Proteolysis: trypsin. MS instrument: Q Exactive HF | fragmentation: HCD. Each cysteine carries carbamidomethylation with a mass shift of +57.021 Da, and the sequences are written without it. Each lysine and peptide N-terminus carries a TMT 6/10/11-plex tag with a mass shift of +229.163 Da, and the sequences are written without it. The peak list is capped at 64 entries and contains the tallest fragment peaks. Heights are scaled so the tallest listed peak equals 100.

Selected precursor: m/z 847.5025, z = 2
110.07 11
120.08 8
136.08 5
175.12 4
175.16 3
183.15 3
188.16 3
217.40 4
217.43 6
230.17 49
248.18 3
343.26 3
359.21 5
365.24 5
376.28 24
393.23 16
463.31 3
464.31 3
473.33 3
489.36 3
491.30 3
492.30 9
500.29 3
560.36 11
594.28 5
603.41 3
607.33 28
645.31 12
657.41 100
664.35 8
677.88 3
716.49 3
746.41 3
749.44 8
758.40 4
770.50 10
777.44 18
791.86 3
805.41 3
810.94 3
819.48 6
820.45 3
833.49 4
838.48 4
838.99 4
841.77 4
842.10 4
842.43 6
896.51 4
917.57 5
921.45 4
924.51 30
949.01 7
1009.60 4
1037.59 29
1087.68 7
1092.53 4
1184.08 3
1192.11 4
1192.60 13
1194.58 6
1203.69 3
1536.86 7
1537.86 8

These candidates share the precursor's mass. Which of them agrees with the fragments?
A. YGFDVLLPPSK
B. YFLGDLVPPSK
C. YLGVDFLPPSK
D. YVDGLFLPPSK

Pick D, YVDGLFLPPSK. Matched b and y ions per candidate: 8 for A, 6 for B, 10 for C and 14 for D.

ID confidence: confident, 99%
Interpreted peaks: 120.08: immonium F, 136.08: immonium Y, 230.17: tag ion, 365.24: a1, 376.28: y1, 393.23: b1, 463.31: y2, 464.31: a2, 492.30: b2, 560.36: y3, 607.33: b3, 657.41: y4, 664.35: b4, 749.44: a5, 770.50: y5, 777.44: b5, 838.99: prec-NH3++, 896.51: a6, 917.57: y6, 924.51: b6, 1037.59: b7, 1087.68: y8